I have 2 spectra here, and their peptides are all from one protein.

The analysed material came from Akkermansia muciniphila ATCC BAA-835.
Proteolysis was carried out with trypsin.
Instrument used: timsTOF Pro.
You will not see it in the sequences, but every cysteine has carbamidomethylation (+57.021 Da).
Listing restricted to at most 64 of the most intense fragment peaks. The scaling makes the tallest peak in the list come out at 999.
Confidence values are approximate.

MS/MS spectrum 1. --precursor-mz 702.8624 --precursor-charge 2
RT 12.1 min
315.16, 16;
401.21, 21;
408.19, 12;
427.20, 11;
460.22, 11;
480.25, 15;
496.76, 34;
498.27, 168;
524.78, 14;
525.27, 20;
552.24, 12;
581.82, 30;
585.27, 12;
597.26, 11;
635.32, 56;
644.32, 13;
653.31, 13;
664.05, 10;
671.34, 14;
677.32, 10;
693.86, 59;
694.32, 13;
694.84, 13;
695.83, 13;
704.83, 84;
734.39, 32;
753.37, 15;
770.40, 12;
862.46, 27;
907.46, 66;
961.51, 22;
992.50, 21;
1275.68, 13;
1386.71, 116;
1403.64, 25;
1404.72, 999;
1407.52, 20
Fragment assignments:
| m/z | ion |
|---|---|
| 401.21 | y3 |
| 498.27 | y4 |
| 635.32 | y5 |
| 734.39 | y6 |
| 862.46 | y7 |
| 961.51 | y8 |
| 524.78 | y9^2+ |
| 1275.68 | y11 |
| 671.34 | b6 |
| 770.40 | b7 |
| 907.46 | b8 |
| 480.25 | y4-18 |
| 525.27 | b5-18 |
| 753.37 | b7-17 |
| 693.86 | parent-18^2+ |
| 1404.72 | parent |
| 315.16 | internal NLS |
Interpretation: ENLSVQVHPPER (99%)

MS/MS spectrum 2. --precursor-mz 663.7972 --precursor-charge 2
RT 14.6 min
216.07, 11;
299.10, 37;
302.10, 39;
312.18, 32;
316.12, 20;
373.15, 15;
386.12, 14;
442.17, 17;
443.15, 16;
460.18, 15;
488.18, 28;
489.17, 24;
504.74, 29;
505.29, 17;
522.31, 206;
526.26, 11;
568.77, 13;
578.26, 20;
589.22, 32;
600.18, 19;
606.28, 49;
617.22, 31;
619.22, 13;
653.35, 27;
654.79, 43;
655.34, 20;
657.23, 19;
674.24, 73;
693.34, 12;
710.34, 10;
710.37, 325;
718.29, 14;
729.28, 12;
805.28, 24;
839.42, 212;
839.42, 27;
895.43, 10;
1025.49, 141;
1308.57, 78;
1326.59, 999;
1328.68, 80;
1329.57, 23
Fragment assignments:
| m/z | ion |
|---|---|
| 312.18 | y2 |
| 522.31 | y4 |
| 653.35 | y5 |
| 710.37 | y6 |
| 839.42 | y7 |
| 1025.49 | y8 |
| 606.28 | y10^2+ |
| 302.10 | b3 |
| 488.18 | b4 |
| 617.22 | b5 |
| 674.24 | b6 |
| 805.28 | b7 |
| 505.29 | y4-17 |
| 693.34 | y6-17 |
| 504.74 | y8-17^2+ |
| 568.77 | y9-18^2+ |
| 589.22 | a5 |
| 654.79 | parent-18^2+ |
| 1326.59 | parent |
| 316.12 | internal EW |
| 373.15 | internal GEW |
Interpretation: DGEWEGMPLHR (99%)

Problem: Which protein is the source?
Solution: Mannose-6-phosphate isomerase (Amuc_1245, B2URI5).

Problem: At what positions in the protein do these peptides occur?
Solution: DGEWEGMPLHR (53-63), ENLSVQVHPPER (94-105).

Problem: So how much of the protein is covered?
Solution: 23 of the 306 residues, or 8%.